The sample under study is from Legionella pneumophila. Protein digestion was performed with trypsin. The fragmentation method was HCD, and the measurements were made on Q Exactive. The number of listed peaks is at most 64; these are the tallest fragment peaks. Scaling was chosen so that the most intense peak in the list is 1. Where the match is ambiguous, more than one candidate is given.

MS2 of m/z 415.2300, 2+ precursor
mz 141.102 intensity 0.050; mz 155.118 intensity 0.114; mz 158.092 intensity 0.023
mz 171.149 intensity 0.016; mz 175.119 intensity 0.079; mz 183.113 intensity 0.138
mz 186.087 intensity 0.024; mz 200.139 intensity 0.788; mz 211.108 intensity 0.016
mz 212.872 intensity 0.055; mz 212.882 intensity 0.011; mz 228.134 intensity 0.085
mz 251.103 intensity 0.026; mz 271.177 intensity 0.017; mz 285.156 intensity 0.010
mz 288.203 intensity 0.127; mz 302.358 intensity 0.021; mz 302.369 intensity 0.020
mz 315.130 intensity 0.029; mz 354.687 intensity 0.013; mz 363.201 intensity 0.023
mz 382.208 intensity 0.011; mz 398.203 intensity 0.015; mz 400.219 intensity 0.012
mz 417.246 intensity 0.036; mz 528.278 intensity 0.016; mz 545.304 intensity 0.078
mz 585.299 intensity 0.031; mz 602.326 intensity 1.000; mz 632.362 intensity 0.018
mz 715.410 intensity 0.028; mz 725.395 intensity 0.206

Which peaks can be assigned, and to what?
y1 at 175.119 | y2 at 288.203 | y3 at 417.246 | y4 at 545.304 | y5 at 602.326 | y6 at 715.410 | b2 at 228.134 | b3 at 285.156 | y1-NH3 at 158.092 | y2-NH3 at 271.177 | y3-NH3 at 400.219 | y4-NH3 at 528.278 | y5-NH3 at 585.299 | b2-NH3 at 211.108 | a2 at 200.139 | internal GQ at 186.087 | internal GQE at 315.130

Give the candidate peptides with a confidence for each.
NIGQELR [0.99]

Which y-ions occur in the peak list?
y1, y2, y3, y4, y5 and y6.

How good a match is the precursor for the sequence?
The calculated m/z is 415.2300, so the error is +0.1 ppm.

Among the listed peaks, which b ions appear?
b2 and b3.